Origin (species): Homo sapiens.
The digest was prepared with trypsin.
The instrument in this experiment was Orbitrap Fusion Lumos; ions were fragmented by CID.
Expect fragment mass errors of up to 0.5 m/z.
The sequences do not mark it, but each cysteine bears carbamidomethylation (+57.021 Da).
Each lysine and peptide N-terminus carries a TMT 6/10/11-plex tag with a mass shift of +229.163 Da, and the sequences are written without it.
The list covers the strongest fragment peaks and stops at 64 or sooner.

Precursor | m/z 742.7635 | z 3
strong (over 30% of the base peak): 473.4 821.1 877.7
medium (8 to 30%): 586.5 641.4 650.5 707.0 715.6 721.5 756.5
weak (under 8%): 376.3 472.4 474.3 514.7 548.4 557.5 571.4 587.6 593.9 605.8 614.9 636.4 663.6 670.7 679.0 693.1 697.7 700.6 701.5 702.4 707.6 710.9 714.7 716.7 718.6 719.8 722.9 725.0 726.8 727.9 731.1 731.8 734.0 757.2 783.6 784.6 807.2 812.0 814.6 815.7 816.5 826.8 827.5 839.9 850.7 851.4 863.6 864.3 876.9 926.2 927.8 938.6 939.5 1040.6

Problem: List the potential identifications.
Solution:
1) TSHLSDTGISALVEIPK (0.99)

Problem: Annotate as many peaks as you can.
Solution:
m/z 376.3: y1+
m/z 473.4: y2+
m/z 586.5: y3+
m/z 715.6: y4+
m/z 814.6: y5+
m/z 927.8: y6+
m/z 571.4: b9++
m/z 707.0: b12++
m/z 756.5: b13++
m/z 821.1: b14++
m/z 877.7: b15++
m/z 641.4: b11-H2O++
m/z 650.5: b4-H2O+ or b11++
m/z 474.3: y2+ 13C
m/z 587.6: y3+ 13C
m/z 716.7: y4+ 13C
m/z 815.7: y5+ 13C